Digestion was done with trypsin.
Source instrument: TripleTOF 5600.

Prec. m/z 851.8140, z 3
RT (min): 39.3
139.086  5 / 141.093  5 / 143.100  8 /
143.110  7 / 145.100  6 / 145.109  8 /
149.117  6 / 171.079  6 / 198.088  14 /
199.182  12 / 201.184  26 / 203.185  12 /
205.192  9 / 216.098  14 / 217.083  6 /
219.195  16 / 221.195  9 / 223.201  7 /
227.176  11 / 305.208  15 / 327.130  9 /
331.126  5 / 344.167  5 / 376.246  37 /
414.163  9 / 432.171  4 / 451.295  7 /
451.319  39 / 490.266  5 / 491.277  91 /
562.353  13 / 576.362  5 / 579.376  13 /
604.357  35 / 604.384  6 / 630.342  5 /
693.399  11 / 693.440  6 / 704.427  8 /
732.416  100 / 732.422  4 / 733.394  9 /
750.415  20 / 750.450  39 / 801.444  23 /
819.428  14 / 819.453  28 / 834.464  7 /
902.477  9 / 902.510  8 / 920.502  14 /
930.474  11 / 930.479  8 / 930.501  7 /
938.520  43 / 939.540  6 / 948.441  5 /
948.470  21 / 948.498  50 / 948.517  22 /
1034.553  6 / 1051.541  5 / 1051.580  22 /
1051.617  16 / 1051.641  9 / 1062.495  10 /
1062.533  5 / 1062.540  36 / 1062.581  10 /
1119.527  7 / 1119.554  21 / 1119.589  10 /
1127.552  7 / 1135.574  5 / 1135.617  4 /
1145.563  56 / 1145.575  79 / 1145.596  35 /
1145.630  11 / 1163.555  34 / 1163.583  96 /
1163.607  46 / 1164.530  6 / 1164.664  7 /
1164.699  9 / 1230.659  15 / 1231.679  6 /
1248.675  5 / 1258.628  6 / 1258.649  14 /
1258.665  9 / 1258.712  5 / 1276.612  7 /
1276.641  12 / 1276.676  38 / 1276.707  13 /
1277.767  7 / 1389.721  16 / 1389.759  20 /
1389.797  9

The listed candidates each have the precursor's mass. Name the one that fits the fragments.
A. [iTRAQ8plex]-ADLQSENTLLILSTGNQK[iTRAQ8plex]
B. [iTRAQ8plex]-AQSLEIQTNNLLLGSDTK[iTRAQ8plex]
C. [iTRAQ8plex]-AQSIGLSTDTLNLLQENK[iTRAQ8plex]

Candidate A: [iTRAQ8plex]-ADLQSENTLLILSTGNQK[iTRAQ8plex]. Matched b and y ions by option: 17 for A, 3 for B and 3 for C.

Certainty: 99%
Labelled peaks:
198.09 → internal QS-18
199.18 → internal LL-28
216.10 → internal QS
217.08 → internal SE
227.18 → internal LL
331.13 → internal SEN
376.25 → b1
432.17 → internal SENT
451.32 → y1
491.28 → b2
562.35 → y2-17
576.36 → a3
579.38 → y2
604.36 → b3
704.43 → a4
732.42 → b4
750.45 → y4
801.44 → b5-18
819.45 → b5
834.46 → y5-17
902.51 → y14-18^2+
920.50 → y6-18
930.48 → b6-18
938.52 → y6
948.50 → b6
1051.62 → y7
1062.54 → b7
1145.58 → b8-18
1163.58 → b8
1164.70 → y8
1248.68 → a9
1258.67 → b9-18
1276.68 → b9
1277.77 → y9
1389.76 → b10